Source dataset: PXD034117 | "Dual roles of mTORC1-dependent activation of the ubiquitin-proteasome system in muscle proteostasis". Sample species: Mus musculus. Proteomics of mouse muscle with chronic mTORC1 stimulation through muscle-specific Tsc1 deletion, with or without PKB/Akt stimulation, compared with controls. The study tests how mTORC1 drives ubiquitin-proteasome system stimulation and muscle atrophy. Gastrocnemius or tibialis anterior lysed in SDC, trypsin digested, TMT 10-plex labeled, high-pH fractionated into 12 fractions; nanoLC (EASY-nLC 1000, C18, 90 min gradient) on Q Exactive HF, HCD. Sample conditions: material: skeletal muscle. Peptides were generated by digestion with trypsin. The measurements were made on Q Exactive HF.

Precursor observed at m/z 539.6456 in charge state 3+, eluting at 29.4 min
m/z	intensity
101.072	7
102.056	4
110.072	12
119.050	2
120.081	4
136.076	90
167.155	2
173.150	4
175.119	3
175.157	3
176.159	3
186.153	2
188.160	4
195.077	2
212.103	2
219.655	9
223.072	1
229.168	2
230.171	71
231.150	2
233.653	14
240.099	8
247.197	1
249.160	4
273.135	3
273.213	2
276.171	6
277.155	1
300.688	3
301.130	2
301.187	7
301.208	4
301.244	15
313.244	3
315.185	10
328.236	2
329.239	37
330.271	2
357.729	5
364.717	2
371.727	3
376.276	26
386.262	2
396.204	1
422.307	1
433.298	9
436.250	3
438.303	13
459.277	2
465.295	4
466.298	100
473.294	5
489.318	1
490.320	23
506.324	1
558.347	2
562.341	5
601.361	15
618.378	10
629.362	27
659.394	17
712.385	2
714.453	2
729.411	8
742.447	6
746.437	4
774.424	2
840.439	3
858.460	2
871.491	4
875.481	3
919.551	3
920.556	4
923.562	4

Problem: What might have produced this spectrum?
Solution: {"[TMT6plex]-VHYLEQQNK[TMT6plex]": "99%"}

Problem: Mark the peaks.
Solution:
376.28 → y1
490.32 → y2
618.38 → y3
746.44 → y4
875.48 → y5
329.24 → b1
466.30 → b2
233.65 → b2^2+
629.36 → b3
315.19 → b3^2+
742.45 → b4
371.73 → b4^2+
871.49 → b5
436.25 → b5^2+
473.29 → y2-17
729.41 → y4-17
858.46 → y5-17
301.24 → a1
438.30 → a2
601.36 → a3
714.45 → a4
249.16 → YL-28 internal
273.14 → HY-28 internal
277.16 → YL internal
301.13 → HY internal
101.07 → imm(Q)
102.06 → imm(E)
110.07 → imm(H)
136.08 → imm(Y)
230.17 → intact tag

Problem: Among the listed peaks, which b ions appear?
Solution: b1, b2, b3, b4 and b5.